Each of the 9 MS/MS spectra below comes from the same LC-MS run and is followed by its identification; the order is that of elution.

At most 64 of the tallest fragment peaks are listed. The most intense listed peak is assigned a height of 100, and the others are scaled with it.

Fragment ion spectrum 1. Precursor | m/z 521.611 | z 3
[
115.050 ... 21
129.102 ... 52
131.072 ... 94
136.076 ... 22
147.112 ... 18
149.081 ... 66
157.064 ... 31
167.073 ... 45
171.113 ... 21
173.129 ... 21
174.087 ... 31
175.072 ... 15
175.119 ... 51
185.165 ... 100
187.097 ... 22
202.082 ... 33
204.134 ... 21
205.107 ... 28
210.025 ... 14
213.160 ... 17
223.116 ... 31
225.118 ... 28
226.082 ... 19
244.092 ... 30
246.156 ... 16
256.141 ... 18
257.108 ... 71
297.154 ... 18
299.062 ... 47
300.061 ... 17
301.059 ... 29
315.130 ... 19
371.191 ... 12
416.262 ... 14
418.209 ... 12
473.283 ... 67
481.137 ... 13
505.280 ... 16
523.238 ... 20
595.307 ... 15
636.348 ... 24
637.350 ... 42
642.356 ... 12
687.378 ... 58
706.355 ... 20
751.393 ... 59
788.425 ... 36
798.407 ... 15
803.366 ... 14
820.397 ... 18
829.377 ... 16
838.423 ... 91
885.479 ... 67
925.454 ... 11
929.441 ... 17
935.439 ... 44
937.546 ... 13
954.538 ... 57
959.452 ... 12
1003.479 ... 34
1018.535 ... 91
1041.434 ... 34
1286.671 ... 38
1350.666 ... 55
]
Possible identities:
1. VISSSAPSKGGM[+15.9949]QLGK - 0.90
Peak labels: 129.102: y1-H2O; 147.112: y1; 185.165: a2; 204.134: y2; 213.160: b2; 642.356: y7-CH4SO; 706.355: y7; 954.538: y10-CH4SO; 1018.535: y10; 1286.671: y14-CH4SO; 1350.666: y14

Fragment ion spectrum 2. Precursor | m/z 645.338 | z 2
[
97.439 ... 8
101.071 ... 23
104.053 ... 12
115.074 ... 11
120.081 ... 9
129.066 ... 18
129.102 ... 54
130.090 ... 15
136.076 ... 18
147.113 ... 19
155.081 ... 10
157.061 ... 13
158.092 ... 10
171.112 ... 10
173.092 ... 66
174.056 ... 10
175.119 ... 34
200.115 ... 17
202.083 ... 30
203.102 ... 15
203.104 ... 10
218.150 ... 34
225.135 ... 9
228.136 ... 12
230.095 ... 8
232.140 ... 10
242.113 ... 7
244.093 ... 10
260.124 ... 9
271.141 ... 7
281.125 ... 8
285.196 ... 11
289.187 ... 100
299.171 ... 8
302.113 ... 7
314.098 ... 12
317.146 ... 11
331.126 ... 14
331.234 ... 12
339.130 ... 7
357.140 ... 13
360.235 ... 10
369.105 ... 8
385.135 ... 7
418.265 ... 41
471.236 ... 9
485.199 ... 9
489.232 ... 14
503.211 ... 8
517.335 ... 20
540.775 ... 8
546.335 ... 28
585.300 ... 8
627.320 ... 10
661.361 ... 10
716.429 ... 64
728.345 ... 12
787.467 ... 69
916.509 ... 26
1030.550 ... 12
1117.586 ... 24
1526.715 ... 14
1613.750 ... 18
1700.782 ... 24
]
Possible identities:
1. TASNEAAQVSIAK - 0.99
Peak labels: 101.071: immonium Q; 129.102: y1-H2O; 147.113: y1; 155.081: b2-H2O; 173.092: b2; 218.150: y2; 242.113: b3-H2O; 260.124: b3; 271.141: int(AAQ); 299.171: int(AQV); 331.126: int(SNE); 331.234: y3; 357.140: b4-NH3; 418.265: y4; 485.199: b5-H2O; 503.211: b5; 517.335: y5; 716.429: y7; 787.467: y8; 916.509: y9; 1030.550: y10; 1117.586: y11

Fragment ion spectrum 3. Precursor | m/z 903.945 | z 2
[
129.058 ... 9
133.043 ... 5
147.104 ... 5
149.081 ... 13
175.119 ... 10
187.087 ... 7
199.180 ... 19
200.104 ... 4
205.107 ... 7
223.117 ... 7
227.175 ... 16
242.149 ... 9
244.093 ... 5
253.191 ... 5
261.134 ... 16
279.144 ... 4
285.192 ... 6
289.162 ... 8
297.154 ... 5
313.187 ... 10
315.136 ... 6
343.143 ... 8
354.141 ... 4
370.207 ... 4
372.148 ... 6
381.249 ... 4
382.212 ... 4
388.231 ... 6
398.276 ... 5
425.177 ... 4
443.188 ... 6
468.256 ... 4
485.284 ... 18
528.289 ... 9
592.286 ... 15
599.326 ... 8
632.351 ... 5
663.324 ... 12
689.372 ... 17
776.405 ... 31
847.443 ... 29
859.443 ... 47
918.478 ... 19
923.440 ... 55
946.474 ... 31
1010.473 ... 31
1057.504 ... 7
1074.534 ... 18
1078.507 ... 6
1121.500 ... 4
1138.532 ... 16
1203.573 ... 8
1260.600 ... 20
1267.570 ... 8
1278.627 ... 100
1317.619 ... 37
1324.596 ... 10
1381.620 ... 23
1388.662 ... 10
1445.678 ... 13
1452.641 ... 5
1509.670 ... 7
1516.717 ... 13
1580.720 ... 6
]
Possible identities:
1. LLAGAGGEQSPYAGM[+15.9949]VNR - 0.99
Peak labels: 175.119: y1; 199.180: a2; 200.104: int(AGA); 227.175: b2; 242.149: int(LAG); 244.093: int(GGE); 289.162: y2; 313.187: int(LAGA); 388.231: y3; 528.289: y5-CH4SO; 592.286: y5; 599.326: y6-CH4SO; 663.324: y6; 859.443: y8-CH4SO; 923.440: y8; 946.474: y9-CH4SO; 1010.473: y9; 1074.534: y10-CH4SO; 1121.500: y10-NH3; 1138.532: y10; 1203.573: y11-CH4SO; 1260.600: y12-CH4SO; 1267.570: y11; 1317.619: y13-CH4SO; 1324.596: y12; 1381.620: y13; 1388.662: y14-CH4SO; 1445.678: y15-CH4SO; 1452.641: y14; 1509.670: y15; 1516.717: y16-CH4SO; 1580.720: y16

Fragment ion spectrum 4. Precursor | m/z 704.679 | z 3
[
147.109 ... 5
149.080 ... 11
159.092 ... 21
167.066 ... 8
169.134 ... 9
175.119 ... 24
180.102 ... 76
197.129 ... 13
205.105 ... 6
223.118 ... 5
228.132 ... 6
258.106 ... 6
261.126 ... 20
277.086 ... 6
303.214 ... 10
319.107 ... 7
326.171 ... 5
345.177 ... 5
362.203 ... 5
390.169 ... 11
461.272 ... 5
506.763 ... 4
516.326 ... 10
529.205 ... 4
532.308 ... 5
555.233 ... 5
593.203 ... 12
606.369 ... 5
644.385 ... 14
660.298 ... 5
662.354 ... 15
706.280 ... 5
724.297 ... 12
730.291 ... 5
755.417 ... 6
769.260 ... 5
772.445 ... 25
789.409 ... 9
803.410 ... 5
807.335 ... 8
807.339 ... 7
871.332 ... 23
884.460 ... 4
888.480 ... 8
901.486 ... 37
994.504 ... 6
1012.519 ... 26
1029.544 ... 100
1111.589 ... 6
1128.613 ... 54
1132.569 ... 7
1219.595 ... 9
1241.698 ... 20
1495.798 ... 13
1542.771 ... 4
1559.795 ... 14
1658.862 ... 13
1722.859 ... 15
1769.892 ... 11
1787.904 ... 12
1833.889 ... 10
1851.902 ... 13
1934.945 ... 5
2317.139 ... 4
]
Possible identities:
1. LM[+15.9949]EYGNM[+15.9949]LVQEQQNVKR - 0.99
Peak labels: 175.119: y1; 197.129: b2-CH4SO; 261.126: b2; 277.086: int(M[+15.9949]E); 303.214: y2; 319.107: int(GNM[+15.9949]); 326.171: b3-CH4SO; 390.169: b3; 506.763: y8-NH3^2; 516.326: y4; 644.385: y5; 660.298: b6-CH4SO; 706.280: b6-H2O; 724.297: b6; 755.417: y6-NH3; 772.445: y6; 807.335: b7-CH4SO; 871.332: b7; 884.460: y7-NH3; 901.486: y7; 1012.519: y8-NH3; 1029.544: y8; 1111.589: y9-NH3; 1128.613: y9; 1241.698: y10; 1495.798: y13-CH4SO; 1542.771: y13-NH3; 1559.795: y13; 1658.862: y14-CH4SO; 1722.859: y14; 1787.904: y15-CH4SO; 1833.889: y15-H2O; 1851.902: y15; 1934.945: y16-CH4SO

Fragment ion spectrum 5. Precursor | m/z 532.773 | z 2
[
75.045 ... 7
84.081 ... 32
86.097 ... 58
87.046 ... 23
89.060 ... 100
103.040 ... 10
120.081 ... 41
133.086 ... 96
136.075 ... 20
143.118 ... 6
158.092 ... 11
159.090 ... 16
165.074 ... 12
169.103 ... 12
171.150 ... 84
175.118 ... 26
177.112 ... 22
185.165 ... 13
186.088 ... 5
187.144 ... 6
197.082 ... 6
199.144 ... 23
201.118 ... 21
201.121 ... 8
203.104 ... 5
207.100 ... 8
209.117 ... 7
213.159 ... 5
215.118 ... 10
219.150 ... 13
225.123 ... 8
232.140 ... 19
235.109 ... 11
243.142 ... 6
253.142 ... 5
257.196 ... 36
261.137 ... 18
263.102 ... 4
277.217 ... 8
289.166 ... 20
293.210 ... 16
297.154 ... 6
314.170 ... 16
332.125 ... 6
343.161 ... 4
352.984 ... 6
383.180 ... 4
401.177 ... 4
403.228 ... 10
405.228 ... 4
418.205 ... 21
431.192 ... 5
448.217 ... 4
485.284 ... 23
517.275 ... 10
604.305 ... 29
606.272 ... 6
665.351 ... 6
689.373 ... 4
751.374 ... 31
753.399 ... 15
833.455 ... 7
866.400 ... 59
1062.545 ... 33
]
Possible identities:
1. VVDFSVGEGR - 0.99
Peak labels: 120.081: immonium F; 158.092: y1-NH3; 171.150: a2; 175.118: y1; 199.144: b2; 232.140: y2; 314.170: b3; 343.161: int(VGEG); 401.177: y4-NH3; 418.205: y4; 517.275: y5; 604.305: y6; 751.374: y7; 866.400: y8

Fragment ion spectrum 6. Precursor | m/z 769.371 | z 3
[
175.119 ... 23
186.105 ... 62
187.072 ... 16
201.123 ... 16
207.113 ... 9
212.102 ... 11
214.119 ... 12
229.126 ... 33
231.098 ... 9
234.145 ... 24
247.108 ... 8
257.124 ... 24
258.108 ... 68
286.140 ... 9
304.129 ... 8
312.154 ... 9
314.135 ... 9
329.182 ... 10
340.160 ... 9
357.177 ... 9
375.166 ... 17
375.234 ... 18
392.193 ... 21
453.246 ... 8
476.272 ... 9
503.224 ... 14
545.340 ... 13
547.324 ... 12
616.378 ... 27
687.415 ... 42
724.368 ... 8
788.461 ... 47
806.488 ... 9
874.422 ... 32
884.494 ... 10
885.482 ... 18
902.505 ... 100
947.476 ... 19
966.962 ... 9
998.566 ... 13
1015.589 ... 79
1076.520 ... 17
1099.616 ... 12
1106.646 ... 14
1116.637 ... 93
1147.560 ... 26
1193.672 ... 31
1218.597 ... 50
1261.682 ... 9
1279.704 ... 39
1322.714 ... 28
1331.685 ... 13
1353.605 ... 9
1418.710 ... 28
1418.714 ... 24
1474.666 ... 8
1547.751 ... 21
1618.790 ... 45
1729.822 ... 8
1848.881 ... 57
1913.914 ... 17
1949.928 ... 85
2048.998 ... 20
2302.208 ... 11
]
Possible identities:
1. AGEVTTEAESIAAEERADEISK - 0.99
Peak labels: 234.145: y2; 258.108: b3; 286.140: int(GEV); 329.182: a4; 357.177: b4; 476.272: y4; 874.422: y16^2; 947.476: y8; 966.962: y18-NH3^2; 1076.520: y9; 1147.560: y10; 1218.597: y11; 1331.685: y12; 1418.710: y13; 1547.751: y14; 1618.790: y15; 1729.822: y16-H2O; 1848.881: y17; 1949.928: y18; 2048.998: y19
Probable second peptide in the scan: AGGAYTLNTAAAVTVR [z=2] - 175.119: y1; 257.124: b4; 375.234: y3; 545.340: y5; 616.378: y6; 687.415: y7; 788.461: y8; 902.505: y9; 1015.589: y10; 1116.637: y11; 1279.704: y12

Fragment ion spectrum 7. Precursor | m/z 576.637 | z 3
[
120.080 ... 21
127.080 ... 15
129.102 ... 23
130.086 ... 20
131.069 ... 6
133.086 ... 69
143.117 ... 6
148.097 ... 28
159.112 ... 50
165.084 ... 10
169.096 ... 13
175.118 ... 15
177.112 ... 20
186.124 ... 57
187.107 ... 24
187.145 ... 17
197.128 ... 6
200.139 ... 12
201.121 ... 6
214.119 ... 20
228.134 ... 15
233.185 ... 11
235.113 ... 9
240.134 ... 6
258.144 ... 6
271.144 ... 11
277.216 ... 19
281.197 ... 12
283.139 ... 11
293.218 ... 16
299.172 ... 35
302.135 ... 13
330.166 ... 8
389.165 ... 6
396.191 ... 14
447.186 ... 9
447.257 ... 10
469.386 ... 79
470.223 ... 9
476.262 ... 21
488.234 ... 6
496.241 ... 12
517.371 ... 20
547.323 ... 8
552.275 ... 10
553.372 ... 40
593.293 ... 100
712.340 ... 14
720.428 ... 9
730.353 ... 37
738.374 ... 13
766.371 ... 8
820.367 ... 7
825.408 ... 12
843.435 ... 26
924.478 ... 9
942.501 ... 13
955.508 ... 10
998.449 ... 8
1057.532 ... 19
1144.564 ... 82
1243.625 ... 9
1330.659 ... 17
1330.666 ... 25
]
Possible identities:
1. ALNVSVSDVIHPGYEK - 0.99
Peak labels: 129.102: y1-H2O; 130.086: y1-NH3; 258.144: y2-H2O; 299.172: b3; 302.135: int(VSD); 389.165: int(SVSD); 447.186: int(PGYE); 496.241: y4; 593.293: y5; 712.340: y6-H2O; 730.353: y6; 843.435: y7; 942.501: y8; 1057.532: y9; 1144.564: y10; 1243.625: y11; 1330.666: y12

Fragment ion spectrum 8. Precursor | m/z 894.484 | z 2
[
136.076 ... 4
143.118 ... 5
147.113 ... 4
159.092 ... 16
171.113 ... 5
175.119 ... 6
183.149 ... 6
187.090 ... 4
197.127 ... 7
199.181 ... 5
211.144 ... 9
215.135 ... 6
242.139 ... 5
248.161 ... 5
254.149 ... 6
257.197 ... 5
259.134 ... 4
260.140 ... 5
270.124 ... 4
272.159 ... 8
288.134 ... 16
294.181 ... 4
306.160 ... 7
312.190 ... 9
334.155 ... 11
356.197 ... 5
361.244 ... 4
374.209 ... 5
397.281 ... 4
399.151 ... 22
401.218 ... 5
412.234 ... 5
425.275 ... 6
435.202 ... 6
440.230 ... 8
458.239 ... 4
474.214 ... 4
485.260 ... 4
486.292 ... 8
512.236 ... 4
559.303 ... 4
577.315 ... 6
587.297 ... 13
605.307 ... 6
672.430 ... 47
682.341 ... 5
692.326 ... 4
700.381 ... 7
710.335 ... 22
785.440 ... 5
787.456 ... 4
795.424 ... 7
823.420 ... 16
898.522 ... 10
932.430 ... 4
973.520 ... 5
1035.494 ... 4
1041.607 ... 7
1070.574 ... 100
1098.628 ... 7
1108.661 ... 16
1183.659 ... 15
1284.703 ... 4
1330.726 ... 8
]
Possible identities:
1. GLTWFIPGEDPTLITK - 0.99
Peak labels: 143.118: a2; 147.113: y1; 159.092: immonium W; 171.113: b2; 183.149: int(IP-CO); 211.144: int(IP); 248.161: y2; 254.149: b3-H2O; 260.140: int(TW-CO); 270.124: int(TW-H2O); 272.159: b3; 288.134: int(TW); 294.181: int(PTL-H2O); 306.160: int(WF-CO); 312.190: int(PTL); 334.155: int(WF); 361.244: y3; 399.151: int(PGED); 401.218: int(LTW); 425.275: int(PTLI); 435.202: int(TWF); 440.230: b4-H2O; 458.239: b4; 577.315: a5; 587.297: b5-H2O; 605.307: b5; 672.430: y6; 700.381: b6-H2O; 787.456: y7; 973.520: y9; 1070.574: y10; 1183.659: y11; 1330.726: y12

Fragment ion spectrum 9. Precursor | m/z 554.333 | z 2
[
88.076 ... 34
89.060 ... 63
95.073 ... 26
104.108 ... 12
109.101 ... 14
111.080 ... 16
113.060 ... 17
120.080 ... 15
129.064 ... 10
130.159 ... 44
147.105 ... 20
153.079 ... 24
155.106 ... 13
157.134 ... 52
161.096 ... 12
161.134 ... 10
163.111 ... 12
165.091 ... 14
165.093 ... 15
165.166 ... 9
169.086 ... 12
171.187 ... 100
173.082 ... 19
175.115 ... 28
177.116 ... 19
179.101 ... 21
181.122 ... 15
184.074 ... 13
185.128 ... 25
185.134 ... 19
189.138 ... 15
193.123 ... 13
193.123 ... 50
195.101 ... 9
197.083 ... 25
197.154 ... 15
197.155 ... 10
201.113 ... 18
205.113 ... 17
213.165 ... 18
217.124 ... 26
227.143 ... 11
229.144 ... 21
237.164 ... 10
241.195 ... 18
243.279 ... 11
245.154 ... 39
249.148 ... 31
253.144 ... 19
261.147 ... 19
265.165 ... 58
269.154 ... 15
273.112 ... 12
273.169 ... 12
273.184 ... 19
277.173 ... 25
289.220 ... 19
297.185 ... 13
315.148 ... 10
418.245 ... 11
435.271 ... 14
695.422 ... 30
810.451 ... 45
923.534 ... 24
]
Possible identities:
1. ALIDFIFLR - 0.99
Peak labels: 120.080: immonium F; 157.134: a2; 185.128: b2; 418.245: y3-NH3; 435.271: y3; 695.422: y5; 810.451: y6; 923.534: y7

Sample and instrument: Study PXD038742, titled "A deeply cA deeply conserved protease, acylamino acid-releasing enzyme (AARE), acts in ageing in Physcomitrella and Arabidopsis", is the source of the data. Sample details: organism: Physcomitrella patens. Digestion of the proteins employed trypsin. The experiment used Q Exactive as its mass spectrometer.